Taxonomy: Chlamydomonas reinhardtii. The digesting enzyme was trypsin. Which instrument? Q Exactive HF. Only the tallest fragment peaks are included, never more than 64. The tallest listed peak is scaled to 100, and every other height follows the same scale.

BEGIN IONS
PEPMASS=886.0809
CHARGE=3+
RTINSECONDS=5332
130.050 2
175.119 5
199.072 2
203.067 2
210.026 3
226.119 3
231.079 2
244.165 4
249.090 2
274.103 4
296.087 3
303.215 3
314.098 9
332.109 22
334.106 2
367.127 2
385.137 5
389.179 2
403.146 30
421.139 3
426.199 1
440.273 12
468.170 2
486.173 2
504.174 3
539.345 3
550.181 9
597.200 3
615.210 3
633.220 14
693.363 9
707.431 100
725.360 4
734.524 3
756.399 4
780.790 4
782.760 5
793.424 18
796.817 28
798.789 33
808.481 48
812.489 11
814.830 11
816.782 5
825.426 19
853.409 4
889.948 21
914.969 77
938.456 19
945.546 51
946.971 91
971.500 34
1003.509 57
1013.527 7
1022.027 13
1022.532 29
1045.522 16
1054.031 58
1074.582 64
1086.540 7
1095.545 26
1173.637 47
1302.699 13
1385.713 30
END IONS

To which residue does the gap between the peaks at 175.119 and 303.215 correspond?
The separation is 128.096, consistent with lysine (K) at residue mass 128.095.

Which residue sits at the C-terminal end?
Arginine, R.

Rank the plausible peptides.
[+42.0106]-SSDAM[+15.9949]TINESLM[+15.9949]EVEHTPAVHKR
ID confidence: 99%

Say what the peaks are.
175.12 is y1, 303.22 is y2, 440.27 is y3, 539.35 is y4, 707.43 is y6, 808.48 is y7, 945.55 is y8, 1074.58 is y9, 1302.70 is y11, 825.43 is y14++, 889.95 is y15++, 946.97 is y16++, 1003.51 is y17++, 1054.03 is y18++, 130.05 is b1, 332.11 is b3, 403.15 is b4, 550.18 is b5, 793.42 is y14-CH4SO++, 914.97 is y16-CH4SO++, 938.46 is y16-NH3++, 1045.52 is y18-NH3++, 199.07 is b2-H2O, 314.10 is b3-H2O, 385.14 is b4-H2O, 633.22 is b6-H2O, 203.07 is internal-SD, 231.08 is internal-M[+15.9949]T-H2O, 249.09 is internal-M[+15.9949]T, 274.10 is internal-SDA, 334.11 is internal-DAM[+15.9949], 421.14 is internal-SDAM[+15.9949]

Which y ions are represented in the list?
y1, y2, y3, y4, y6, y7, y8, y9, y11, y14, y15, y16, y17 and y18.